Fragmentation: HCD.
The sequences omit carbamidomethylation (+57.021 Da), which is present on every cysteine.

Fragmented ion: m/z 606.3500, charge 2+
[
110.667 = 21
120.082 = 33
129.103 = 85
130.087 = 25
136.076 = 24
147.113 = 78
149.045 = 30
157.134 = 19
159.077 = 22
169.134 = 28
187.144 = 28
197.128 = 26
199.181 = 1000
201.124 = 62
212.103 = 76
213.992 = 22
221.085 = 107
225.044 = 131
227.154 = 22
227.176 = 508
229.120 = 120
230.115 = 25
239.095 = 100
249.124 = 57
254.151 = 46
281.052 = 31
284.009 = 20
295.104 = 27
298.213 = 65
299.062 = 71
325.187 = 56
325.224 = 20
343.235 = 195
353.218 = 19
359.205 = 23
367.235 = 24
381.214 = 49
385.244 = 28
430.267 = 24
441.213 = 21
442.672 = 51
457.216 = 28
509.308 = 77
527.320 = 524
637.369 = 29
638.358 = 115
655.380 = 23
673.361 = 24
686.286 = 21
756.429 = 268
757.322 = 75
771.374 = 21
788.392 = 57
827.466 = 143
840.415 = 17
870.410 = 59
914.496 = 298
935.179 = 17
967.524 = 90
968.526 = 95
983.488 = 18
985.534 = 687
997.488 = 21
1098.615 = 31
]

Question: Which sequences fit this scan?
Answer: LLASATQPSPVK
Estimated confidence: 90%

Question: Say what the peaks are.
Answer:
m/z 129.10: y1-H2O
m/z 130.09: y1-NH3
m/z 147.11: y1
m/z 159.08: int AS
m/z 169.13: int PV-CO
m/z 197.13: int PV
m/z 199.18: a2
m/z 212.10: int TQ-H2O
m/z 227.18: b2
m/z 230.12: int TQ
m/z 298.21: b3
m/z 325.22: y3-H2O
m/z 343.24: y3
m/z 367.24: b4-H2O
m/z 381.21: int PSPV
m/z 385.24: b4
m/z 430.27: y4
m/z 509.31: y5-H2O
m/z 527.32: y5
m/z 637.37: y6-H2O
m/z 638.36: y6-NH3
m/z 655.38: y6
m/z 756.43: y7
m/z 827.47: y8
m/z 914.50: y9
m/z 967.52: y10-H2O
m/z 968.53: y10-H2O iso1
m/z 985.53: y10
m/z 1098.62: y11